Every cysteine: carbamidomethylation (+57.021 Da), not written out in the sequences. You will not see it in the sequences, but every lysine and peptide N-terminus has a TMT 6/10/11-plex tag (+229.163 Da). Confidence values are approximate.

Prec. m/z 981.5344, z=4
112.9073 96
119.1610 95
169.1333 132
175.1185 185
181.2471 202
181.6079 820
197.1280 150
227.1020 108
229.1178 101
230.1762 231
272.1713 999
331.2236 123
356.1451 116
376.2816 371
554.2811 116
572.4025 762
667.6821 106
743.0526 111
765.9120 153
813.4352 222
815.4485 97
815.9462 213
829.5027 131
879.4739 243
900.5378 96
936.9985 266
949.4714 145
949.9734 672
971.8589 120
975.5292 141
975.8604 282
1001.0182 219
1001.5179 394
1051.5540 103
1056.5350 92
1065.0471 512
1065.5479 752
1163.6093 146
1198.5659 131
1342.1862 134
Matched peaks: 376.2816 (y1 +K), 572.4025 (y3 +PV), 829.5027 (y5 +QE), 900.5378 (y6 +A), 765.9120 (b9^2), 815.4485 (b10^2 +V), 879.4739 (b11^2 +Q), 936.9985 (b12^2 +N(+0.98)), 1001.5179 (b13^2 +E), 1065.5479 (b14^2 +Q), 1163.6093 (b16^2 +PV), 1342.1862 (b19^2 +VEE), 1056.5350 (b14-18^2), 331.2236 (a1)
Peptide matches:
- EQTPEKETEVQN(+0.98)EQPVVEEIVQAQEPVK, probability 0.70
- EQTPEKETEVQNEQ(+0.98)PVVEEIVQAQEPVK, probability 0.10
- EQTPEKETEVQ(+0.98)NEQPVVEEIVQAQEPVK, probability 0.05
Protein: Signal recognition particle receptor FtsY (ftsY, P10121) | Location: 19-46

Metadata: Sampled organism(s): Escherichia coli. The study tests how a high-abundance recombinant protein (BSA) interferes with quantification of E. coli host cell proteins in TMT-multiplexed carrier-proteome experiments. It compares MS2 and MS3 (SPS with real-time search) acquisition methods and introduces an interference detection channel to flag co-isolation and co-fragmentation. Sample details: strain: DH5-alpha; material: cell lysate digest; medium: LB broth. For digestion, trypsin was used. Spectra from Orbitrap Fusion, fragmentation method HCD.